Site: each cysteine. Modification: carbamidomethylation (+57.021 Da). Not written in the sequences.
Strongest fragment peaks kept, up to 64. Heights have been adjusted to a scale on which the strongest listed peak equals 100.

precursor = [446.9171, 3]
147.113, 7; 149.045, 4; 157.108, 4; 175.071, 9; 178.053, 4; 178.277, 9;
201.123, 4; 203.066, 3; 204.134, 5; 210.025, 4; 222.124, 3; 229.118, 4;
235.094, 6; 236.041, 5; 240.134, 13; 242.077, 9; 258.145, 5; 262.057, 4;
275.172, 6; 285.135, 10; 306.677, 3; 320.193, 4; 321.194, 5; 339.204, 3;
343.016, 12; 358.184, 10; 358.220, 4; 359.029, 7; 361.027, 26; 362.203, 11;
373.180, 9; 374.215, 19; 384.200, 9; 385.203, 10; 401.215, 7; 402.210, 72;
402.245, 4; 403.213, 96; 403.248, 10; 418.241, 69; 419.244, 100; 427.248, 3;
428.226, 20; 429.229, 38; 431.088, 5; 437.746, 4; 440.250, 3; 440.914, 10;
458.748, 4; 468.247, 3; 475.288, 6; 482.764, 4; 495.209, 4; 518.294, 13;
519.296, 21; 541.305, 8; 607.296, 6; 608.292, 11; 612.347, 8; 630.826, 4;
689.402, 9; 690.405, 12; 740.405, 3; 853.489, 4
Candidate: EKVELQHISQK (almost certain, 99%)
PTMs: none; Formula: C58H99N17O19; Monoisotopic mass: 1337.7303 Da; Mass error: -0.6 ppm; Intensity explained: 21%; Cleavages seen: 8 of 10; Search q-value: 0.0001; Protein: Protein DBF4 homolog A (DBF4, Q9UBU7); Residues: 373-383; Taxon: Homo sapiens; Neutral mass: 1337.729 Da
Interpreted peaks:
* 147.113 = y1
* 275.172 = y2
* 362.203 = y3
* 475.288 = y4
* 612.347 = y5
* 306.677 = y5 2+
* 740.405 = y6
* 853.489 = y7
* 427.248 = y7 2+
* 541.305 = y9 2+
* 258.145 = b2
* 418.241 = y7-H2O 2+
* 482.764 = y8-H2O 2+
* 240.134 = b2-H2O
* 339.204 = b3-H2O
* 468.247 = b4-H2O
* 440.914 = parent-H2O 3+

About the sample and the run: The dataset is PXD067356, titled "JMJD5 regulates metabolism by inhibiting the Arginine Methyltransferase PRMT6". The study's record names Homo sapiens and Mus musculus. Conditions of this sample: genotype: JMJD5 wild type. Enzyme: trypsin. Setup: Orbitrap Fusion Lumos, HCD.